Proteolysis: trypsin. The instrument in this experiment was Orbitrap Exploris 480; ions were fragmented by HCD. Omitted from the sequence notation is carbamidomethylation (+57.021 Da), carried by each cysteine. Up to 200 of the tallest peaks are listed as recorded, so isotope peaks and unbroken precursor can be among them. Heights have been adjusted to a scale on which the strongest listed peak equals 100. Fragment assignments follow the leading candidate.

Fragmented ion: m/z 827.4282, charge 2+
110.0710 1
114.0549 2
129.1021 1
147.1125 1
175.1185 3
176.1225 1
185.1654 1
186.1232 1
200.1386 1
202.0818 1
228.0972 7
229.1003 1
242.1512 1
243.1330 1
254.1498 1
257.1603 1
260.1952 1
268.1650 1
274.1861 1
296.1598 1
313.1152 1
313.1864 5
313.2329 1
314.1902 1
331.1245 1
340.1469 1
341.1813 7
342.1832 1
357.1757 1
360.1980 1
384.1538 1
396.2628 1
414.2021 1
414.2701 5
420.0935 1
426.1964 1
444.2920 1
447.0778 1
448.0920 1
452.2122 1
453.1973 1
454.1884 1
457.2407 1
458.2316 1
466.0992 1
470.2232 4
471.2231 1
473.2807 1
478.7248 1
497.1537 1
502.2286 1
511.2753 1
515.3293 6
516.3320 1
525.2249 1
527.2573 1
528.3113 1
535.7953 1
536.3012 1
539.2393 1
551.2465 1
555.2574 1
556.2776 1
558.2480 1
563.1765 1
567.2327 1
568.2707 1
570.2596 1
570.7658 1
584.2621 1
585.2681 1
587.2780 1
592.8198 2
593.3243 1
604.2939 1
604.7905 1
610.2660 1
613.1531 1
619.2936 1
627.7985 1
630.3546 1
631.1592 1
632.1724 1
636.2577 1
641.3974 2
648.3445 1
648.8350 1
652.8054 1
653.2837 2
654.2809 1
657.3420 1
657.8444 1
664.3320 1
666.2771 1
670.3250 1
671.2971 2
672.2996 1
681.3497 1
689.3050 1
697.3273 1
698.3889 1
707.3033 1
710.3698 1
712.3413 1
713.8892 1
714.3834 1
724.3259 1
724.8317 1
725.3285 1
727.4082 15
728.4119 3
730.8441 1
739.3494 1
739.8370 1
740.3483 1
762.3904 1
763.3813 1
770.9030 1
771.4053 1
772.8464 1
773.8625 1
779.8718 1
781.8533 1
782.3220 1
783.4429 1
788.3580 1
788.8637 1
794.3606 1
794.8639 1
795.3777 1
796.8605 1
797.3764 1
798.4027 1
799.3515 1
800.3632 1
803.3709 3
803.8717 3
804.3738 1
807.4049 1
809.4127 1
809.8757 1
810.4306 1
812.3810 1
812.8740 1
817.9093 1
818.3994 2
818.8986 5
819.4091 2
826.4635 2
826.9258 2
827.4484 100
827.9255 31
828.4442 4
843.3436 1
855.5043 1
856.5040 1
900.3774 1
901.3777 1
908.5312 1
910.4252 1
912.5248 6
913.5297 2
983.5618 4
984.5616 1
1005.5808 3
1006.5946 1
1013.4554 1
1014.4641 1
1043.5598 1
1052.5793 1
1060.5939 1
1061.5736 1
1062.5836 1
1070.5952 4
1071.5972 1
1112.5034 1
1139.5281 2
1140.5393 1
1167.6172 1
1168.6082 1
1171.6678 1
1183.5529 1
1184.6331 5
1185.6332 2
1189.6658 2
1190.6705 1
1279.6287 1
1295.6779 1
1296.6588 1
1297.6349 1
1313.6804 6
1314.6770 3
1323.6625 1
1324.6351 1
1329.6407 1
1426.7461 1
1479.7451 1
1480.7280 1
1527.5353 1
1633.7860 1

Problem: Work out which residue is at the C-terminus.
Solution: Residue: arginine (R).

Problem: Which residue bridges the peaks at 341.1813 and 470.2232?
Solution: The distance between the peaks is 129.0419, which fits the residue mass of glutamate (E), 129.0426.

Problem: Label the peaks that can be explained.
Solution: 175.1185 [y1], 274.1861 [y2], 444.2920 [y4], 515.3293 [y5], 630.3546 [y6], 727.4082 [y7], 855.5043 [y8], 912.5248 [y9], 983.5618 [y10], 1070.5952 [y11], 535.7953 [y11^2], 1184.6331 [y12], 592.8198 [y12^2], 1313.6804 [y13], 657.3420 [y13^2], 1426.7461 [y14], 713.8892 [y14^2], 770.9030 [y15^2], 114.0549 [b1], 228.0972 [b2], 341.1813 [b3], 470.2232 [b4], 584.2621 [b5], 671.2971 [b6], 799.3515 [b8], 1139.5281 [b11], 1479.7451 [b15], 257.1603 [y2-NH3], 1052.5793 [y11-H2O], 1167.6172 [y12-NH3], 1295.6779 [y13-H2O], 1296.6588 [y13-NH3], 648.3445 [y13-H2O^2], 648.8350 [y13-NH3^2], 762.3904 [y15-NH3^2], 452.2122 [b4-H2O], 453.1973 [b4-NH3], 567.2327 [b5-NH3], 653.2837 [b6-H2O], 724.3259 [b7-H2O], 782.3220 [b8-NH3], 910.4252 [b9-NH3], 313.1864 [a3], 186.1232 [internal GK], 202.0818 [internal NS], 242.1512 [internal AGL], 243.1330 [internal IE], 313.1152 [internal ENS-H2O], 331.1245 [internal ENS], 357.1757 [internal NIE], 176.1225 [y1 iso1], 229.1003 [b2 iso1], 314.1902 [a3 iso1], 342.1832 [b3 iso1], 471.2231 [b4 iso1], 516.3320 [y5 iso1], 536.3012 [y11^2 iso1], 585.2681 [b5 iso1], 593.3243 [y12^2 iso1], 654.2809 [b6-H2O iso1], 657.8444 [y13^2 iso1], 672.2996 [b6 iso1], 725.3285 [b7-H2O iso1], 728.4119 [y7 iso1], 771.4053 [y15^2 iso1], 856.5040 [y8 iso1], 913.5297 [y9 iso1], 984.5616 [y10 iso1], 1071.5972 [y11 iso1], 1140.5393 [b11 iso1], 1185.6332 [y12 iso1], 1314.6770 [y13 iso1]

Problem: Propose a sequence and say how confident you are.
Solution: [+42.0106]-ANIENSAGKPDAGLVR (confident, 99%)

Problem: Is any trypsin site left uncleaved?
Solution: No missed cleavages.

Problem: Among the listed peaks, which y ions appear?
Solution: y1, y2, y4, y5, y6, y7, y8, y9, y10, y11, y12, y13, y14 and y15.

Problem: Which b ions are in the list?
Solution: b1, b2, b3, b4, b5, b6, b8, b11 and b15.

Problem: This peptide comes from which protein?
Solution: Transmembrane component of a broad range amino acid ABC transporter (BraE, Q1MCU1, Rhizobium johnstonii), residues 2 to 17; number of other genes with the same peptide: 5.